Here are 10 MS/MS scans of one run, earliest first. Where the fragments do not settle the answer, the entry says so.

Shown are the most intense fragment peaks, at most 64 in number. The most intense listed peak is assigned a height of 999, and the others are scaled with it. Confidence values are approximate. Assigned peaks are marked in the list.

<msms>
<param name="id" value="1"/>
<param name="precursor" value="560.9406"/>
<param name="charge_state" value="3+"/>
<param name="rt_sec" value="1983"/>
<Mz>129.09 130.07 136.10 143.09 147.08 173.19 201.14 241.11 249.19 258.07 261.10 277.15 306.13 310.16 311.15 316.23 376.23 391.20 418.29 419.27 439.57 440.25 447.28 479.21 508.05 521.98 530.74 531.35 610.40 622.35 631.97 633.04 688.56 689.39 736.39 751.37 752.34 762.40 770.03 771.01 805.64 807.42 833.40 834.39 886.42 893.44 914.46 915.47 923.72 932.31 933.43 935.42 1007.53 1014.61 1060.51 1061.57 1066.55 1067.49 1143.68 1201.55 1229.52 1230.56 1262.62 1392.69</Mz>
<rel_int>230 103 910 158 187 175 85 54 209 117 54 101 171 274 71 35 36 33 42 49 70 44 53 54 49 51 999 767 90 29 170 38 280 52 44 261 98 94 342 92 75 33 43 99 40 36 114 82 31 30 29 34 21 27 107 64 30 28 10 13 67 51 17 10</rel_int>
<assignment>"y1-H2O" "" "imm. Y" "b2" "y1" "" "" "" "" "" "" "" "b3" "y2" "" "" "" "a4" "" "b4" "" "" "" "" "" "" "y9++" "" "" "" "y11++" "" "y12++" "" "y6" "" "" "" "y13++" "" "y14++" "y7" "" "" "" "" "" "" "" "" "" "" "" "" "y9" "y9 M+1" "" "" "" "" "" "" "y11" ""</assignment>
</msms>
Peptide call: AAYLSDPRAPPCEYK
Match confidence: 90%
Next best: none close

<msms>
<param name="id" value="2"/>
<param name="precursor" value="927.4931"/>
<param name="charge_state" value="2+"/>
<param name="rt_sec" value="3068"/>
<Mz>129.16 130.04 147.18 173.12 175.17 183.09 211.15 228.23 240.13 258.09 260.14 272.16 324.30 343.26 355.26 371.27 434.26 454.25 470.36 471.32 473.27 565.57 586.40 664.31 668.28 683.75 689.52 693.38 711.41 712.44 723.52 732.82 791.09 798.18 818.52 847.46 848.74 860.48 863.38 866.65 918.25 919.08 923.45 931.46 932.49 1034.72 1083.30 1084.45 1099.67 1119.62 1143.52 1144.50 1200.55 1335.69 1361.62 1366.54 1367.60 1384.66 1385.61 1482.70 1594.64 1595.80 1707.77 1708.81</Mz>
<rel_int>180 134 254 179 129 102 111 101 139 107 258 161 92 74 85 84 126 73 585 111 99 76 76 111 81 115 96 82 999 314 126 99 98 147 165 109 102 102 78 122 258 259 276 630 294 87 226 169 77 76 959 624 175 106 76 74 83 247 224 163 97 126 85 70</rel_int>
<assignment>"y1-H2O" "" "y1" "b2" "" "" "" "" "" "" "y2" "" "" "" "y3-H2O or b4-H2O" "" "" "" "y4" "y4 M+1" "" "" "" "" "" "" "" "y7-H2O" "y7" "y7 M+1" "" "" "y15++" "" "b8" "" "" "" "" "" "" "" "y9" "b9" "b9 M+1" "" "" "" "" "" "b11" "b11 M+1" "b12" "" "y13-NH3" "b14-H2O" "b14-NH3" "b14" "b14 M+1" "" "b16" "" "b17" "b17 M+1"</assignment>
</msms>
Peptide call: TATVCGRELPDGPSPLLK
Match confidence: 90%
Next best: none close

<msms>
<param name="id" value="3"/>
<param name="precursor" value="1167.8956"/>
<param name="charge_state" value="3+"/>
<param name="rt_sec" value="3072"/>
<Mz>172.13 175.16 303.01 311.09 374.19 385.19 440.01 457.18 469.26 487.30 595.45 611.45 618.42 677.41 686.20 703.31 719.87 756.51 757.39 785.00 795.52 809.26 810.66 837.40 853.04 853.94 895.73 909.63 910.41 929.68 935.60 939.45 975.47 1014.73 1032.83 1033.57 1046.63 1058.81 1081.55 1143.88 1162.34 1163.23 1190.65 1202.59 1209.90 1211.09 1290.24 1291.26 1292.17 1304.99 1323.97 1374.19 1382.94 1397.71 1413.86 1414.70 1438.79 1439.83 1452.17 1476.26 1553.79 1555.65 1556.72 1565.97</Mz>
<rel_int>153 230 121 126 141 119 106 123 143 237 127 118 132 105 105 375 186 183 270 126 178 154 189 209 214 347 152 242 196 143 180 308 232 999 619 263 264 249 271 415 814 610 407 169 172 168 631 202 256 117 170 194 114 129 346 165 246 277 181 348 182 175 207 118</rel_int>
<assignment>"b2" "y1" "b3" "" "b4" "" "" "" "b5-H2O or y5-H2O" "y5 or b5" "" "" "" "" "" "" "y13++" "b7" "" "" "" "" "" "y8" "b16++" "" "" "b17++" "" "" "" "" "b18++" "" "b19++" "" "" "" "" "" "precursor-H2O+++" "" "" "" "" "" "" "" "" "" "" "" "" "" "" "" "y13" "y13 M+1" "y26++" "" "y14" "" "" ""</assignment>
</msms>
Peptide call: NGMAIIRPPGHHAQHSLMDGYCMFNHVAVAAR
Match confidence: 90%
Next best: none close

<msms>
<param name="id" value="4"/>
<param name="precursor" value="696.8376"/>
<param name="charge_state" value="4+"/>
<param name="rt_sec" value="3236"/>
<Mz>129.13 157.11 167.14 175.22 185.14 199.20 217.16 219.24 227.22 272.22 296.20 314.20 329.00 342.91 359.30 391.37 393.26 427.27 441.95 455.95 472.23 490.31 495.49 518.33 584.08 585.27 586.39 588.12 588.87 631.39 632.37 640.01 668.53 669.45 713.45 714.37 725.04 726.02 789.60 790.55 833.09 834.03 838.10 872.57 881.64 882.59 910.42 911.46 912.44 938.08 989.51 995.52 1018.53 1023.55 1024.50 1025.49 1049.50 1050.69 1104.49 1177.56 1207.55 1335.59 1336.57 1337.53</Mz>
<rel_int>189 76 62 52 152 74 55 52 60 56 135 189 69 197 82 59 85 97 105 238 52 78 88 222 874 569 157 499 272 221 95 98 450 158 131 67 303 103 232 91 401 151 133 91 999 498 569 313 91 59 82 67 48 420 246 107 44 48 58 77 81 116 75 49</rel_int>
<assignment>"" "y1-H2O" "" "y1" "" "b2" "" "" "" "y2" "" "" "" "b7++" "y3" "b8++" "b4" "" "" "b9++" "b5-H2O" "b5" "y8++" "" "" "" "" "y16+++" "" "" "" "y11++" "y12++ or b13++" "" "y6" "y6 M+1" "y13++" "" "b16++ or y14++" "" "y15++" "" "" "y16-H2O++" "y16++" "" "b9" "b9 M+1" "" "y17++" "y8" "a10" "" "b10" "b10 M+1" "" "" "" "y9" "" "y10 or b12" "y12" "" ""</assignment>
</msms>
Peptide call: TPGHPPPPEIPSELGACDFEKPESPR
Match confidence: 90%
Next best: none close

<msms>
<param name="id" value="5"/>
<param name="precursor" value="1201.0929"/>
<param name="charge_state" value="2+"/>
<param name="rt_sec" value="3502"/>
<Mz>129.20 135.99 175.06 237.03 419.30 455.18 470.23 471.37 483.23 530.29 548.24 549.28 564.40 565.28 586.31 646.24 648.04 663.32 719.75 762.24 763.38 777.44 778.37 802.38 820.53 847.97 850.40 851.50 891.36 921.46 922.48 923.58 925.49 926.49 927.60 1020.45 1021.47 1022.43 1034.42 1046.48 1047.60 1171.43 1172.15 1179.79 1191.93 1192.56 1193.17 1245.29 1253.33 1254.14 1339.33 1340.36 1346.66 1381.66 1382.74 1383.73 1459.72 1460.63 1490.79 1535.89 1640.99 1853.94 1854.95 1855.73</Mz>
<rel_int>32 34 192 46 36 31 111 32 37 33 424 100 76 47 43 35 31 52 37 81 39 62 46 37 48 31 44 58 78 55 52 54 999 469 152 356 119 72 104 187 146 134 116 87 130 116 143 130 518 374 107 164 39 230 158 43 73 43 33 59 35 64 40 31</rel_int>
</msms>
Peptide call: no reliable match

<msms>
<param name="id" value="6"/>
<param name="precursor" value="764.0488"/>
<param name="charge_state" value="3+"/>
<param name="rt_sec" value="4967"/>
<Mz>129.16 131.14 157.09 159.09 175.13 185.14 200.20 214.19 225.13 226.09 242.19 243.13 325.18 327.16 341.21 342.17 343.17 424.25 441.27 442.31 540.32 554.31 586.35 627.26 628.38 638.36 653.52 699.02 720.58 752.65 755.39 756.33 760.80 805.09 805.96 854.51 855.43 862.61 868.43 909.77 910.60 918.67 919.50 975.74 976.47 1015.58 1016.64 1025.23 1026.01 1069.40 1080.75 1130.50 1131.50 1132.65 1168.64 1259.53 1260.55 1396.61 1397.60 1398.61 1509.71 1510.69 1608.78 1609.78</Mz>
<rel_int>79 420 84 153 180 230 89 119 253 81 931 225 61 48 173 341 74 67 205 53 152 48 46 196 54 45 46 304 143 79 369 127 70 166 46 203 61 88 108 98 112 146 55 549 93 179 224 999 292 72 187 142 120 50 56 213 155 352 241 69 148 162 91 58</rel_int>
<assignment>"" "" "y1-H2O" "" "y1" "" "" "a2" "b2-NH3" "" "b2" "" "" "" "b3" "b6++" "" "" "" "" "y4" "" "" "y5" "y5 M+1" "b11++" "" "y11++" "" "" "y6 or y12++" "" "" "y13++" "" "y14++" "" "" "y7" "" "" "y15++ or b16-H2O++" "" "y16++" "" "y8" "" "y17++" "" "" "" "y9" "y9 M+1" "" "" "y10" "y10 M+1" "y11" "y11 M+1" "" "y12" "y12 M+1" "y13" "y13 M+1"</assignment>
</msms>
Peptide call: LQVNQVVIHEDFIQSCFDR
Match confidence: 90%
Next best: none close

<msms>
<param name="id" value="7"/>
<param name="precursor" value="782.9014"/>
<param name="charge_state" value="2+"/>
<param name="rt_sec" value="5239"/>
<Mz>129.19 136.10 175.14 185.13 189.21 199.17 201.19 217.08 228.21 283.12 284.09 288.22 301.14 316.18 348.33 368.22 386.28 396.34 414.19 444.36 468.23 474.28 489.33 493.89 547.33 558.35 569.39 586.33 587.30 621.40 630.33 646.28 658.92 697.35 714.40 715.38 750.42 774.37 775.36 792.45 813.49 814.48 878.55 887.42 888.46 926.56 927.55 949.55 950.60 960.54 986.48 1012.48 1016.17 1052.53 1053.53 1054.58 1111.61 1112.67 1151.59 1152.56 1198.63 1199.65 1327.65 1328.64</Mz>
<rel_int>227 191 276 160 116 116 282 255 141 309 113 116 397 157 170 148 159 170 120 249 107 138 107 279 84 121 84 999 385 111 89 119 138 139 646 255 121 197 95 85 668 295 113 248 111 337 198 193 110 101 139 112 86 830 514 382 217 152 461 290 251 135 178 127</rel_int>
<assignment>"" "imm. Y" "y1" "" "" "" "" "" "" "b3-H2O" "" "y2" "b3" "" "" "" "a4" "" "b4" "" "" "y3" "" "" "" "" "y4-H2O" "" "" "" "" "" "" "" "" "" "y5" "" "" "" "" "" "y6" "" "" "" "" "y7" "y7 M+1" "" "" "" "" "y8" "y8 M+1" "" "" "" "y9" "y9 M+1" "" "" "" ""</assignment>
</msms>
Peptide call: EGNLVCAQYLWLR
Match confidence: 90%
Next best: none close

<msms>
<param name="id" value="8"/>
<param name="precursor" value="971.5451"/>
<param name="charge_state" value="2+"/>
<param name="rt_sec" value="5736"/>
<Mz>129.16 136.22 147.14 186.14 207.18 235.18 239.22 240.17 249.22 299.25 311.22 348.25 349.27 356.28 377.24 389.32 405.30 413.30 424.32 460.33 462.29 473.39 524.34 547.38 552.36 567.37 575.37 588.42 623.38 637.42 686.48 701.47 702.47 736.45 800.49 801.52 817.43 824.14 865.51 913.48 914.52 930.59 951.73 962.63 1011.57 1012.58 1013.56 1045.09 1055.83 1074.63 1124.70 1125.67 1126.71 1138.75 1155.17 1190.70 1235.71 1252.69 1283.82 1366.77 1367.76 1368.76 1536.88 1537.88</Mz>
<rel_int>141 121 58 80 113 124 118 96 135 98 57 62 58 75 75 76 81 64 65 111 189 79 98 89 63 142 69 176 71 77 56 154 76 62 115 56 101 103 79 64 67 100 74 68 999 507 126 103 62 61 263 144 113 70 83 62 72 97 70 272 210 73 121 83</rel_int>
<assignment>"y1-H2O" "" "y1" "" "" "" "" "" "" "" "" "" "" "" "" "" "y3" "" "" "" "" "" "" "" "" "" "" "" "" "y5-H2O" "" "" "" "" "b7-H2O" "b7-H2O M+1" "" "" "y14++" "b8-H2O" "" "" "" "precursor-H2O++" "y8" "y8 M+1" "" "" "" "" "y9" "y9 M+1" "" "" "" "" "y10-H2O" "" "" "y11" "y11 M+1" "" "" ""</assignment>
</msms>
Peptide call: LVFCLLELLSRHLEEK
Match confidence: 90%
Next best: LYQGINQLPNVIQALEK via the M+1 peak [5%]
More than one peptide fits the precursor and some of the fragments.

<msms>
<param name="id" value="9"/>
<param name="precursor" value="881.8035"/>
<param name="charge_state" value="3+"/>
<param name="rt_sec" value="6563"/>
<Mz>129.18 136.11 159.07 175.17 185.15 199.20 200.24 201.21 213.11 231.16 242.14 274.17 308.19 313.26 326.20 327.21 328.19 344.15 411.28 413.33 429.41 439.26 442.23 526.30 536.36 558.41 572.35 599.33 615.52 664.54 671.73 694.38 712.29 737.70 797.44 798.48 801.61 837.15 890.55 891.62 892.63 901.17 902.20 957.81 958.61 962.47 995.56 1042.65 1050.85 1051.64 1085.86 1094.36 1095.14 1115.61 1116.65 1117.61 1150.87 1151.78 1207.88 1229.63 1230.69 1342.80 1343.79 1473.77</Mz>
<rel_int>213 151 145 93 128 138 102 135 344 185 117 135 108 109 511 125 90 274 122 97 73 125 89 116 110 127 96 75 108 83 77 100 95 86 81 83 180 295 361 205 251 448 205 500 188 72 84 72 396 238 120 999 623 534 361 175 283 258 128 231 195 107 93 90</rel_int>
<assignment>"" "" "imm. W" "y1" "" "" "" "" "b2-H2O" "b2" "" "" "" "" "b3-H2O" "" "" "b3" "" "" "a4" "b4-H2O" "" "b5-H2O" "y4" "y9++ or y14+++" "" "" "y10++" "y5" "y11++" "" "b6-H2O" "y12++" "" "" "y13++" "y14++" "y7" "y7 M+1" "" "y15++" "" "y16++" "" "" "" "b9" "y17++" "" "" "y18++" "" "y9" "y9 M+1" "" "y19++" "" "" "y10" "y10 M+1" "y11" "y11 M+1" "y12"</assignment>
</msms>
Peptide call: ETLISWLQAQMLNPQPEKTFIR
Match confidence: 99%
Next best: none close

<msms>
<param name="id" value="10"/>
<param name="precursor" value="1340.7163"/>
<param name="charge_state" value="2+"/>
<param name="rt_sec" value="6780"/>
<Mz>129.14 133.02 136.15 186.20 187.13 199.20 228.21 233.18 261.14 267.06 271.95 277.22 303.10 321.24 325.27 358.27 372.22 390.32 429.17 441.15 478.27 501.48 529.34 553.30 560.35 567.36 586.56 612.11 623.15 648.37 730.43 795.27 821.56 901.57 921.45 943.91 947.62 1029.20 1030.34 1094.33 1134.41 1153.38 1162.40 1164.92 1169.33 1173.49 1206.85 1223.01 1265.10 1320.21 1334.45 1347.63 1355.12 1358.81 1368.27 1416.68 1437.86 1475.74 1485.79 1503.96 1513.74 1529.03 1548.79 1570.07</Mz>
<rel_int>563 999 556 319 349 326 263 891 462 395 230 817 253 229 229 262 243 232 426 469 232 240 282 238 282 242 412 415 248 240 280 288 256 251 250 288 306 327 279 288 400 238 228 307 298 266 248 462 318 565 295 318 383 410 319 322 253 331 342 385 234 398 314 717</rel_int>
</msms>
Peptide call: no reliable match

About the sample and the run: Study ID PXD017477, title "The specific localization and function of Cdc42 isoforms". The origin of the sample is Homo sapiens. Proteolysis was carried out with trypsin. MS2 spectra: HCD, acquired on Orbitrap Fusion. Low-resolution MS/MS; allow 0.5 m/z on fragment masses.